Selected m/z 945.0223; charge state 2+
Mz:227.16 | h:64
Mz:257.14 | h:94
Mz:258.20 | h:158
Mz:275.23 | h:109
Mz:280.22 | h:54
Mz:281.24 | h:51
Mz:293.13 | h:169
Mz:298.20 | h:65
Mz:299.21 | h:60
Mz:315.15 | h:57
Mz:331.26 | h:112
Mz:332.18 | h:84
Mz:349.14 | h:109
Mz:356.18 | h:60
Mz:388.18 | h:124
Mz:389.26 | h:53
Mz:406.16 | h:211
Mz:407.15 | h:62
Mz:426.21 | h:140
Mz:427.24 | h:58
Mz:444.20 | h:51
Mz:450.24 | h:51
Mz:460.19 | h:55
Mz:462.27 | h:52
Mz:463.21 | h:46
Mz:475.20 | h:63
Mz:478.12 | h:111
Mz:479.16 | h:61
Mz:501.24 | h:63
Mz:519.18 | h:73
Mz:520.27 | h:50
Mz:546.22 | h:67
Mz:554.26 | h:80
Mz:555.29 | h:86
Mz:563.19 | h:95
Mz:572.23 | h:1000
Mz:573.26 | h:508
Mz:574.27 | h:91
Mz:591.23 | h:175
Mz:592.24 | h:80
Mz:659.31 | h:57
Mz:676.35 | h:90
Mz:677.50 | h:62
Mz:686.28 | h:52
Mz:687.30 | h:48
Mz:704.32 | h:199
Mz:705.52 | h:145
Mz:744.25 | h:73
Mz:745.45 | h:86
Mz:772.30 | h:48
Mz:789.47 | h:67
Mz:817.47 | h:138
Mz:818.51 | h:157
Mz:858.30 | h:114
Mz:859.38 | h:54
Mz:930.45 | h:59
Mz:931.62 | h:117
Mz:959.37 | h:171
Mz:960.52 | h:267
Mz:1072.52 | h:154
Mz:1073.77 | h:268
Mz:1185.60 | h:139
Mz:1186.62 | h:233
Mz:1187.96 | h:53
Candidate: GKYELLLLTNGDPSLQK
How sure: 0.99
PTMs: none; Elemental formula: C85H141N21O27; Monoisotopic mass: 1888.0306 Da; Intensity explained: 54%; Cleavages seen: 12 of 16; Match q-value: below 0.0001; Protein: Phosphoserine phosphatase (serB, P94512); Position in protein: 145-161; Neutral mass: 1888.030 Da
Interpreted peaks:
  275.23 y2
  388.18 y3
  475.20 y4
  572.23 y5
  744.25 y7
  858.30 y8
  959.37 y9
  1072.52 y10
  1185.60 y11
  349.14 b3
  478.12 b4
  591.23 b5
  704.32 b6
  817.47 b7
  930.45 b8
  659.31 b12++
  257.14 y2-H2O
  554.26 y5-H2O
  555.29 y5-NH3
  460.19 b4-H2O
  686.28 b6-H2O
  450.24 a4
  563.19 a5
  676.35 a6
  789.47 a7
  573.26 y5 isotope
  592.24 b5 isotope
  859.38 y8 isotope

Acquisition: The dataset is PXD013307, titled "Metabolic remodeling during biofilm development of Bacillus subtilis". Sample origin: Bacillus subtilis subsp. subtilis NCIB 3610 = ATCC 6051 = DSM 10. Experimental condition: strain: NCIB 3610; material: pellicle biofilm cells; time: 32 h. Enzymatic digestion was performed using trypsin. Frag. method: HCD. Fragment m/z values are accurate only to about 0.5.